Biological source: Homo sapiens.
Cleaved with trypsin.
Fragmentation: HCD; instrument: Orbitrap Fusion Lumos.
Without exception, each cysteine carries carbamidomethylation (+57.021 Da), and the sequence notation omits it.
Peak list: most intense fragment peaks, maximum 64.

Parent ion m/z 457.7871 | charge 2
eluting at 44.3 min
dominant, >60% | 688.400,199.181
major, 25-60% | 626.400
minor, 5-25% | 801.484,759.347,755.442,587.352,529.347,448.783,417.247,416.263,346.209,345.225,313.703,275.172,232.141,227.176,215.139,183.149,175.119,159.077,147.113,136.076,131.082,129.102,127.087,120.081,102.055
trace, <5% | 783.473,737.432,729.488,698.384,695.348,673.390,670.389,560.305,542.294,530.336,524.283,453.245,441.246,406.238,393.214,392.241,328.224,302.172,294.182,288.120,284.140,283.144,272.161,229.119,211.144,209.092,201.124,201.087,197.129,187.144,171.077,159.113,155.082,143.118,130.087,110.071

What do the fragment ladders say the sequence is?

The precursor ion (m/z 457.7871, charge 2+) has a neutral mass of 913.560 Da.

y fragments, read from the C-terminus, starting with one water and one proton (19.018):
y1 175.119: +156.101 = R
y3 417.247: +242.128 = maybe E + L/I, or K + N; order not shown
y4 530.336: +113.089 = L/I
y5 587.352: +57.016 = G
y6 688.400: +101.048 = T
y7 801.484: +113.084 = L/I
Mass difference, last y ion to MH+: 113.08 = L/I

b series, N-terminal end first, starting from the mass of a proton (1.007):
b2 227.176: +226.169 = maybe L/I + L/I
b3 328.224: +101.048 = T

From these steps alone: LLTGL<242.128>R. Mass does not tell L from I, so L stands for either.

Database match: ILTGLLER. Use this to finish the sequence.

The gap of 242.128 is LE, calculated 242.127.
Its calculated mass is 913.560 Da, and the precursor gives 913.560.

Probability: 99%
Peak assignments: y1 (175.119), y3 (417.247), y4 (530.336), y5 (587.352), y5^2 (294.182), y6 (688.400), y7 (801.484), b2 (227.176), b3 (328.224), y6-H2O (670.389), y7-H2O (783.473), y7-H2O^2 (392.241), a2 (199.181), precursor-H2O^2 (448.783), int(TG-CO) (131.082), int(TG) (159.077), int(LT-CO) (187.144), int(LT-H2O) (197.129), int(LT) (215.139), int(LTG) (272.161), immonium E (102.055)